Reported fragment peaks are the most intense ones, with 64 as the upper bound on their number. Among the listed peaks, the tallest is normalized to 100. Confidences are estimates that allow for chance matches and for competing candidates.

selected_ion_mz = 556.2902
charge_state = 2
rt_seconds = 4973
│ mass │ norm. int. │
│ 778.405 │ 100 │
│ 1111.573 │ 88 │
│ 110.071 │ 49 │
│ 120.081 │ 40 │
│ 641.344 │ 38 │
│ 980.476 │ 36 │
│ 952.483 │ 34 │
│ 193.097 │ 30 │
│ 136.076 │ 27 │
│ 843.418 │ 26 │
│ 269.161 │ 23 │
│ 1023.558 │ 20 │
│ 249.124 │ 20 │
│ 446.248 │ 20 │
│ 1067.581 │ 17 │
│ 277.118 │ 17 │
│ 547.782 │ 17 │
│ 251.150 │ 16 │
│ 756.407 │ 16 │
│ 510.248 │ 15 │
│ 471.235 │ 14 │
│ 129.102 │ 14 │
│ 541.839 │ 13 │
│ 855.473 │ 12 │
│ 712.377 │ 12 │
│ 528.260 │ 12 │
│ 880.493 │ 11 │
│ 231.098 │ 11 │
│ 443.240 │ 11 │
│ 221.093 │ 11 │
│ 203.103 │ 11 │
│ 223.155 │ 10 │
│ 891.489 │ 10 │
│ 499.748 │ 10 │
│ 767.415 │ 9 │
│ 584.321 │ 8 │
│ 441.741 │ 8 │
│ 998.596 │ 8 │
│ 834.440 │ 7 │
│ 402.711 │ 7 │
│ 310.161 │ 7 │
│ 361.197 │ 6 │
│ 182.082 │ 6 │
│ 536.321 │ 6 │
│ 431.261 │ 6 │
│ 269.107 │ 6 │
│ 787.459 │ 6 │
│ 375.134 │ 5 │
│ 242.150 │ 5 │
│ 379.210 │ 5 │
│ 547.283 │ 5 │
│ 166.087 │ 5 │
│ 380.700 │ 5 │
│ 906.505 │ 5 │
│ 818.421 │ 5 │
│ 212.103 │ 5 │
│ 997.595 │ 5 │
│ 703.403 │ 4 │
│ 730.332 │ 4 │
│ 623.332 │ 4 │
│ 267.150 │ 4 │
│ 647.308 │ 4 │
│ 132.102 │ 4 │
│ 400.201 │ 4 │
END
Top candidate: GYLHIQMHL
Confidence: 0.99
Modifications: none
Precursor mass error: +1.3 ppm
Cleavages seen: 7 of 8
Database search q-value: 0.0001
Protein's organism: Homo sapiens
Observed mass: 1110.566 Da
Interpreted peaks: y1 (132.102) | y2 (269.161) | y3 (400.201) | y4 (528.260) | y5 (641.344) | y6 (778.405) | y7 (891.489) | y7++ (446.248) | b2 (221.093) | b4 (471.235) | b5 (584.321) | b6 (712.377) | b7 (843.418) | b8 (980.476) | y2-H2O (251.150) | y4-H2O (510.248) | a2 (193.097) | a4 (443.240) | a8 (952.483) | parent-H2O++ (547.283) | parent (1111.573) | int. IQ (242.150) | int. MH (269.107) | int. HIQ (379.210) | immonium H (110.071) | immonium Y (136.076)

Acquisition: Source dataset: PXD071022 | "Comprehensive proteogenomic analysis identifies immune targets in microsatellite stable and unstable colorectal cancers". Sampled organism(s): Homo sapiens. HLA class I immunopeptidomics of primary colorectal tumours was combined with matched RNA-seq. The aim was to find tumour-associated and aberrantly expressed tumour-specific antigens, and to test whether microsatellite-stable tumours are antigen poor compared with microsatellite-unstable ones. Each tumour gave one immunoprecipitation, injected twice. Sample conditions: material: primary tumor tissue (sigmoid colon); clinical group: colon adenocarcinoma; extract: HLA class I peptides (W6/32 immunoprecipitation). There was no protease digestion in this experiment. These spectra were measured on Orbitrap Ascend.